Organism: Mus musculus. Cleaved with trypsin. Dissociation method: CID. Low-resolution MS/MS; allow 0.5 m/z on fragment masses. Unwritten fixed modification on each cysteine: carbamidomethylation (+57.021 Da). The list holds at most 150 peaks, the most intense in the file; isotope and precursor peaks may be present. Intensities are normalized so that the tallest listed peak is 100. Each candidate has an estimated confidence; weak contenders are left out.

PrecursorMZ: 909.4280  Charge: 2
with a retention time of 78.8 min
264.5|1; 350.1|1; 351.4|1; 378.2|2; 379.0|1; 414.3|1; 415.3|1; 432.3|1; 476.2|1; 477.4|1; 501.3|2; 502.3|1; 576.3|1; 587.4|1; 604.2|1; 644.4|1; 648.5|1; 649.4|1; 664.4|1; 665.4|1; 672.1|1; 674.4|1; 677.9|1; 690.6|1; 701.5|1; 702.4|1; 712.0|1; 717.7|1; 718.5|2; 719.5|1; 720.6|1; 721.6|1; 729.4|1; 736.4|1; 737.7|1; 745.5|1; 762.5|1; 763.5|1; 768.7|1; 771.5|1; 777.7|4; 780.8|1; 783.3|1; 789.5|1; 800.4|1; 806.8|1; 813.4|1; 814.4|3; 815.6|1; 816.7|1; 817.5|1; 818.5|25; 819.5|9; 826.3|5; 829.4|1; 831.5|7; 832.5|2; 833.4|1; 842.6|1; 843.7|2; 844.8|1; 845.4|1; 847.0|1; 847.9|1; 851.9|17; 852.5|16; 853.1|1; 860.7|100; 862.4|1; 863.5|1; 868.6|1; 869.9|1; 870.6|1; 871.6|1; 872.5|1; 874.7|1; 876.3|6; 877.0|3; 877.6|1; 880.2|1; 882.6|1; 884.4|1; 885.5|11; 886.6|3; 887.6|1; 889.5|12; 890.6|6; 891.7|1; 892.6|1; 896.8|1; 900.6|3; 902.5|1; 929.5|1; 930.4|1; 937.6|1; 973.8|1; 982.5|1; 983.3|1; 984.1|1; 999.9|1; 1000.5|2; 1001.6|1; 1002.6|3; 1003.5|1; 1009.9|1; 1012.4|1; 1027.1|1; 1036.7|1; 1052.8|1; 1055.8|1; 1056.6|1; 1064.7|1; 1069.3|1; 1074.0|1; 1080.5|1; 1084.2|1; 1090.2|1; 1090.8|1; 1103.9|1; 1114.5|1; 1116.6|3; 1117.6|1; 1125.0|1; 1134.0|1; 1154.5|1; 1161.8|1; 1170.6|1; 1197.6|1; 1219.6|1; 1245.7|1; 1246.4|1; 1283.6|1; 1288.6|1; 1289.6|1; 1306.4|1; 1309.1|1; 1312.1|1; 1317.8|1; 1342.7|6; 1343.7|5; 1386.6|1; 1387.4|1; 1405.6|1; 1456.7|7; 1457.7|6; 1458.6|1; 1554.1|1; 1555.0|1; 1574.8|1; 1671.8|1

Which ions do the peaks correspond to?
860.7: precursor-H3PO4^2 | 818.5: y8 | 889.5: y9 | 819.5: y8 iso1 | 1456.7: y14 | 831.5: b8-H3PO4 | 1457.7: y14 iso1 | 890.6: y9 iso1 | 1342.7: y13 | 826.3: y16^2 | 1343.7: y13 iso1 | 777.7: y15^2 | 1116.6: y11 | 1002.6: y10 | 900.6: precursor-H2O^2 | 1000.5: b9 | 718.5: b7-H3PO4 | 832.5: b8-H3PO4 iso1 | 1001.6: b9 iso1 | 1117.6: y11 iso1 | 1003.5: y10 iso1 | 719.5: b7-H3PO4 iso1

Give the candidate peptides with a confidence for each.
S(+79.97)PPNPENIAPGYSGPLK - confident, 99%

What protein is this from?
Myozenin-2 (Myoz2, Q9JJW5), residues 116 to 132.

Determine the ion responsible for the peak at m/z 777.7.
For m/z 777.7, the assignment is y15^2: the last 15 residues (PNPENIAPGYSGPLK), charge 2+.

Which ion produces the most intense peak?
The ion observed at m/z 860.7 is precursor-H3PO4^2. It represents the whole peptide after loss of phosphoric acid.